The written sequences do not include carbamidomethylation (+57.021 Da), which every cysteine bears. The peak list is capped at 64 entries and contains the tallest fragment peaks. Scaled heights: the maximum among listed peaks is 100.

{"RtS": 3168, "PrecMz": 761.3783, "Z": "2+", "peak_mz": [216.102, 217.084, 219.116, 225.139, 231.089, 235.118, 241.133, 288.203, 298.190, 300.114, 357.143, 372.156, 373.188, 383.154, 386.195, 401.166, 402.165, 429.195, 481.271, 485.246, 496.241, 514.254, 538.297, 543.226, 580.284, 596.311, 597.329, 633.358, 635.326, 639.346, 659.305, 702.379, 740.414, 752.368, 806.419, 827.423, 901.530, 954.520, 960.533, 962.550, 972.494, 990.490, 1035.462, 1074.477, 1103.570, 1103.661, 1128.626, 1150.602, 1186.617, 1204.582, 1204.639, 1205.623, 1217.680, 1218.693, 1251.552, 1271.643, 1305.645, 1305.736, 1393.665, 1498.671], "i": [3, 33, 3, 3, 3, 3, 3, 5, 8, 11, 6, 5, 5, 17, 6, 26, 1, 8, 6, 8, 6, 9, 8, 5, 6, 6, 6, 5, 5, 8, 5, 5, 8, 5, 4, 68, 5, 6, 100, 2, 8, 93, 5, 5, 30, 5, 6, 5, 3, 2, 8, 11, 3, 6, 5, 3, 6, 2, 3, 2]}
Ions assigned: {"990.490": "y8+", "827.423": "y7+", "217.084": "b2+", "1103.570": "y9+", "401.166": "b4-H2O+", "300.114": "b3-H2O+", "514.254": "b5-H2O+", "639.346": "y5+", "538.297": "y4+", "752.368": "precursor-H2O++", "288.203": "y2+", "1186.617": "y10-H2O+"}
Best candidate: SETTLYSTTSYLR (prob. 99%)
Modified residues: none
Chemical formula: C66H104N16O25
Monoisotopic mass: 1520.7359 Da
Mass error: +4.1 ppm
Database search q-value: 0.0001
Measured neutral mass: 1520.742 Da
Order taken from the database: S1-E2, S7-T8, S10-Y11, L12-R13

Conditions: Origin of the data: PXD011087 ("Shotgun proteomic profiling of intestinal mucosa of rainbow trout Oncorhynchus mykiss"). Origin (species): Oncorhynchus mykiss. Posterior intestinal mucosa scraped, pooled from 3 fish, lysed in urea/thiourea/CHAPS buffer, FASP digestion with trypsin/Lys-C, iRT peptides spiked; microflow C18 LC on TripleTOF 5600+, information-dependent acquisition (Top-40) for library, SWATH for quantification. The sample: material: posterior intestinal mucosa; treatment: mock exposure (sterile tryptic soya broth); time: 3 days post exposure; extract: FASP tryptic digest. The proteins underwent trypsin digestion. The instrument used was TripleTOF 5600.